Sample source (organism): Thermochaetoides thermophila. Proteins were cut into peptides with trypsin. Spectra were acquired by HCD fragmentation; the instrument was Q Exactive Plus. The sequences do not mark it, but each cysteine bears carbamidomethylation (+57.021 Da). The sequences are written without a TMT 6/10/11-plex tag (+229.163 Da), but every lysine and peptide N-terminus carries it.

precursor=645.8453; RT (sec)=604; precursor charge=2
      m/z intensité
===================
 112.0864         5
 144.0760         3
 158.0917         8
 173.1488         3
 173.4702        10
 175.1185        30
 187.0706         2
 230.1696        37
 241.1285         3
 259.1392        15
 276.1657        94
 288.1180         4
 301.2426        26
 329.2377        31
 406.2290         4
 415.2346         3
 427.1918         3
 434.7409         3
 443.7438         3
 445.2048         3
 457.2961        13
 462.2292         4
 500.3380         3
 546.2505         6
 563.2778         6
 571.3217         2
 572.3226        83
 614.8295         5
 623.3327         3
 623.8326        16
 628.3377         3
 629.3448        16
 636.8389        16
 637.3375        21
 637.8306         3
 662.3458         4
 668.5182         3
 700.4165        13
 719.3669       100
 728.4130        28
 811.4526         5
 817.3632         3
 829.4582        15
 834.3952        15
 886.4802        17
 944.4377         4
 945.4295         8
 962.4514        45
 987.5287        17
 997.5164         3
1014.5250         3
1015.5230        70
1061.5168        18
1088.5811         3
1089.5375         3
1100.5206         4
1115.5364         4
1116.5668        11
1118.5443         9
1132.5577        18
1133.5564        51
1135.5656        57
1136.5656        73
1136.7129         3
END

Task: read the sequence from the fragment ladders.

The uncharged mass of the precursor at m/z 645.8453 (2+) is 1289.676 Da.

y ions read from the C-terminal end; the starting point is water plus a proton (19.018):
y1 175.1185: +156.1007 = R
y2 276.1657: +101.0472 = T
y? 462.2292: +186.0635 = tentatively W, or A + D, or E + G, order unknown
y? 563.2778: +101.0486 = T
y? 662.3458: +99.0680 = V
y? 719.3669: +57.0211 = G
y? 834.3952: +115.0283 = D
y? 962.4514: +128.0562 = Q
From the last y ion up to MH+: 328.23 = V with the terminal +229.16

Reading the b ions from the N-terminus, with a proton (1.007) as the start:
b1 329.2377: +328.2304 = V with the terminal +229.16
b2 457.2961: +128.0584 = Q
b3 572.3226: +115.0265 = D
b4 629.3448: +57.0222 = G
b5 728.4130: +99.0682 = V
b6 829.4582: +101.0452 = T
b7 886.4802: +57.0220 = G
b8 1015.5230: +129.0428 = E
b9 1116.5668: +101.0438 = T
From: last b ion; to: whole peptide (MH+ - H2O); difference: 156.11 = R

The peptide matched here is VQDGVTGETR; its mass is calculated as 1289.678 Da.

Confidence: secure
Ion assignments: 175.12 y(1) +R | 276.17 y(2) +T | 462.23 y(4) +GE | 563.28 y(5) +T | 662.35 y(6) +V | 719.37 y(7) +G | 834.40 y(8) +D | 962.45 y(9) +Q | 329.24 b(1) +V | 457.30 b(2) +Q | 572.32 b(3) +D | 629.34 b(4) +G | 728.41 b(5) +V | 829.46 b(6) +T | 886.48 b(7) +G | 1015.52 b(8) +E | 1116.57 b(9) +T | 158.09 y(1)-NH3 | 259.14 y(2)-NH3 | 445.20 y(4)-NH3 | 546.25 y(5)-NH3 | 817.36 y(8)-NH3 | 944.44 y(9)-H2O | 945.43 y(9)-NH3 | 811.45 b(6)-H2O | 997.52 b(8)-H2O | 301.24 a(1) | 700.42 a(5) | 987.53 a(8) | 1088.58 a(9) | 636.84 prec-H2O 2+ | 637.34 prec-NH3 2+ | 187.07 int(GE) | 288.12 int(TGE) | 112.09 imm(R-NH3) | 230.17 intact tag